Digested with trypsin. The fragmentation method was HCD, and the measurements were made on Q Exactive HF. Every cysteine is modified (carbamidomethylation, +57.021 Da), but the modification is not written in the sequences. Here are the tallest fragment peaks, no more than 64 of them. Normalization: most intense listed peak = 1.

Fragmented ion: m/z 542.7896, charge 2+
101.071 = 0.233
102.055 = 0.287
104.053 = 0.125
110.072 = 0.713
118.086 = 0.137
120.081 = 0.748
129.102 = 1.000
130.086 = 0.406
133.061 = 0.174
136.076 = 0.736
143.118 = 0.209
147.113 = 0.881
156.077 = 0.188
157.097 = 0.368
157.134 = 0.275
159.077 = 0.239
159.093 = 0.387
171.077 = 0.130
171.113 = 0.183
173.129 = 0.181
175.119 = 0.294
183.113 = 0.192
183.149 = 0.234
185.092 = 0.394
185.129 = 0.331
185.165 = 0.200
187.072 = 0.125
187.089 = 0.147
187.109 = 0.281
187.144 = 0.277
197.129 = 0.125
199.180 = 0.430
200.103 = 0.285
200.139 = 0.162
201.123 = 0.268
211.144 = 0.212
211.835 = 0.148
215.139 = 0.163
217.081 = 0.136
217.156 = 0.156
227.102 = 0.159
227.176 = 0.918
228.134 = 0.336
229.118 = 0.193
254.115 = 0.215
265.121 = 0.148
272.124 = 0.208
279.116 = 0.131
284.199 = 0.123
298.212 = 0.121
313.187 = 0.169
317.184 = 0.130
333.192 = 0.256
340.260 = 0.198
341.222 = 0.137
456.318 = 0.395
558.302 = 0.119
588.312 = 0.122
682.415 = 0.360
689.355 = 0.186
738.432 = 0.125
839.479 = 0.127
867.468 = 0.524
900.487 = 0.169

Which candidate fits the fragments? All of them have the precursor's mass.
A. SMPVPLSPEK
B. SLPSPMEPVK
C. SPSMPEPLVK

The answer is C, SPSMPEPLVK.

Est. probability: 99%
Ions assigned:
102.055  Imm-E
104.053  Imm-M
129.102  y1-H2O+
130.086  y1-NH3+
147.113  y1+
157.097  a2+
185.092  b2+
254.115  b3-H2O+
272.124  b3+
456.318  y4+
682.415  y6+
900.487  y8+